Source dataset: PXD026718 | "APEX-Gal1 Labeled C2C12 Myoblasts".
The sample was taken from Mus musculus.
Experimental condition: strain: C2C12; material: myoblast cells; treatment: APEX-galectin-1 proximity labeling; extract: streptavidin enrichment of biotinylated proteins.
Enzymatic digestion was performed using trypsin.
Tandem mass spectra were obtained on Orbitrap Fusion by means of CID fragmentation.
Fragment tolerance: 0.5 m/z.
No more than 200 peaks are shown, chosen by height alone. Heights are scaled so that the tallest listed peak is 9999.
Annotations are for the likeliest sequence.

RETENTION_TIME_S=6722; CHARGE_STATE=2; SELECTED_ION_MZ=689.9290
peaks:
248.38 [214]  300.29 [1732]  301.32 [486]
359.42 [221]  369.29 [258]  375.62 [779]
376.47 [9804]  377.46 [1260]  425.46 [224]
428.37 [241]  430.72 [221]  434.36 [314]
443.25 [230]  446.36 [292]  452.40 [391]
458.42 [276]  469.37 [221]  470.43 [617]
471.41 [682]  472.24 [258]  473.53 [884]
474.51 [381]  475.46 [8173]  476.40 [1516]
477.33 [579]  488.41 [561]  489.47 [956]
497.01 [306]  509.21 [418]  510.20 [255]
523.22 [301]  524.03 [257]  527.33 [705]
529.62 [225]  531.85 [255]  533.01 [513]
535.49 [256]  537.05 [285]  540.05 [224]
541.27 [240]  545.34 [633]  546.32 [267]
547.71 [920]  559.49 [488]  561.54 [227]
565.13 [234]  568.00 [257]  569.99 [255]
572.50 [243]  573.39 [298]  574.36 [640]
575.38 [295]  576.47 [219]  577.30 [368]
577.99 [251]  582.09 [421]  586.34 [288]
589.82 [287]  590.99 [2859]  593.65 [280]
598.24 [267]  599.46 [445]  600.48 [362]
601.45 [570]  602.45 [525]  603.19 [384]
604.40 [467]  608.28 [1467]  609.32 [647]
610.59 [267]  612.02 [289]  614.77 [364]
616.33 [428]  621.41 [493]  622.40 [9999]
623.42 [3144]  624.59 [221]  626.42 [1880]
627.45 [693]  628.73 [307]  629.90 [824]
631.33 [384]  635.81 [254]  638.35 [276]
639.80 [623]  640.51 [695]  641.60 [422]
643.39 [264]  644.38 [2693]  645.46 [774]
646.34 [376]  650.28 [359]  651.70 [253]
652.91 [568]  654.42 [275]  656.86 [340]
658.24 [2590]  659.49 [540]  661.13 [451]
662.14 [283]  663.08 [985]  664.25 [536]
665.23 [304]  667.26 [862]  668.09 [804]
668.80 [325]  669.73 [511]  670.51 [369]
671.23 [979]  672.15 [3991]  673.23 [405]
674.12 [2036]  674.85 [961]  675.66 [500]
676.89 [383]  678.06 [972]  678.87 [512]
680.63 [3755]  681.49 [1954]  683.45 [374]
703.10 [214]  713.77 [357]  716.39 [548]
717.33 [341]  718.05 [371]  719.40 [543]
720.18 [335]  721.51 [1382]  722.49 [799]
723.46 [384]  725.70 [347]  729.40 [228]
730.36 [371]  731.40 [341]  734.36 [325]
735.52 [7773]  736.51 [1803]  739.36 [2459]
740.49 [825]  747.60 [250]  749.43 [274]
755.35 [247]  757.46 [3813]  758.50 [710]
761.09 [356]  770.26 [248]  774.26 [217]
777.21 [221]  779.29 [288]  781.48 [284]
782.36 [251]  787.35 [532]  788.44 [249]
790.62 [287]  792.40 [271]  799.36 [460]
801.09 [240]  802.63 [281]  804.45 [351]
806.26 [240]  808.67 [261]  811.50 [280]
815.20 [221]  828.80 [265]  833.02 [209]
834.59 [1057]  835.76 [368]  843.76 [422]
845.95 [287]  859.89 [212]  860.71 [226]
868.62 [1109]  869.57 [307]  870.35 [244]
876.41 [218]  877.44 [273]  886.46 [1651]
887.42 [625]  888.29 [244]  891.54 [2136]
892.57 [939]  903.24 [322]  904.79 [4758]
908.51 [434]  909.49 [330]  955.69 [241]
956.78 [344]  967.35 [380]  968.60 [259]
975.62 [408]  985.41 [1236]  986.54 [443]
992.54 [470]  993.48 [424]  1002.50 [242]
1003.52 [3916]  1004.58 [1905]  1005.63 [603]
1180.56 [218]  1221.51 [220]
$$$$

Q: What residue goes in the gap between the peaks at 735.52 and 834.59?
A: The two peaks differ by 99.07; this matches valine (V), residue mass 99.07.

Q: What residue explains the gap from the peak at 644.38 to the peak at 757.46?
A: Gap: 113.08 | Match: leucine or isoleucine (L/I) | Residue mass: 113.08

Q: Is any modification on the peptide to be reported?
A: Yes, this peptide carries a TMT 6/10/11-plex tag on K11.

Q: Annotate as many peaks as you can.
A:
376.47,y1 +K(tmt)
475.46,y2 +V
622.40,y3 +F
735.52,y4 +L
834.59,y5 +V
891.54,y6 +G
547.71,y8^2 +TT
590.99,y9^2 +S
545.34,b6
644.38,b7 +V
757.46,b8 +L
1003.52,b10 +FV
626.42,b7-18
739.36,b8-18
886.46,b9-18
680.63,precursor-18^2
377.46,y1 M+1
476.40,y2 M+1
546.32,b6 M+1
623.42,y3 M+1
627.45,b7-18 M+1
645.46,b7 M+1
736.51,y4 M+1
740.49,b8-18 M+1
758.50,b8 M+1
835.76,y5 M+1
887.42,b9-18 M+1
892.57,y6 M+1
1004.58,b10 M+1

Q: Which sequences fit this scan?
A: {"VVSTTGVLFVK(tmt)": "confident, 99%"}